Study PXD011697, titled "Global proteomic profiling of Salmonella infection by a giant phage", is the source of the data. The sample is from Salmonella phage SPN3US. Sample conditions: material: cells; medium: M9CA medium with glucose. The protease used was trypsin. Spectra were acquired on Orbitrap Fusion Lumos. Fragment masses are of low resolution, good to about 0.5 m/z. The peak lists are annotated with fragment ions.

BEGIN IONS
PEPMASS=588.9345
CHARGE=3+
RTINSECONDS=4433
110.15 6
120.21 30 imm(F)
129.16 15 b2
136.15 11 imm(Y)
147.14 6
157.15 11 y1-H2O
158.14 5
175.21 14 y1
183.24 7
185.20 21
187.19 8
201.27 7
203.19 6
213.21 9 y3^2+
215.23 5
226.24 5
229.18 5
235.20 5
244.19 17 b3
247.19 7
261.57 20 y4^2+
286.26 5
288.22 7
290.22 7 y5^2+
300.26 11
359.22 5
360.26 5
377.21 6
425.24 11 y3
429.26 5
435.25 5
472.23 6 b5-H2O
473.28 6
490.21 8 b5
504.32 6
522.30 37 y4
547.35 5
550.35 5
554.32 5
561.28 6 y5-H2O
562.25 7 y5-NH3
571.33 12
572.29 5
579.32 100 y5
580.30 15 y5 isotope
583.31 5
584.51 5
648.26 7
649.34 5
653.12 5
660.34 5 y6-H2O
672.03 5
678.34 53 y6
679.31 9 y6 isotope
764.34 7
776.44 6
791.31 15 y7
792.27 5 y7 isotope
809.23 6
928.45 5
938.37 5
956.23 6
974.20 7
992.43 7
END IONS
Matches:
1. AGDMDYSSFLVGPSYR: 99%
Calculated monoisotopic mass: 1763.7825 Da
Mass error: -0.5 ppm
Explained intensity: 61%
Bond coverage: 9 of 15
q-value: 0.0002
Measured neutral mass: 1763.782 Da
Order not fixed by the main ion series: A1-G2, M4-D5, Y6-F9, S14-Y15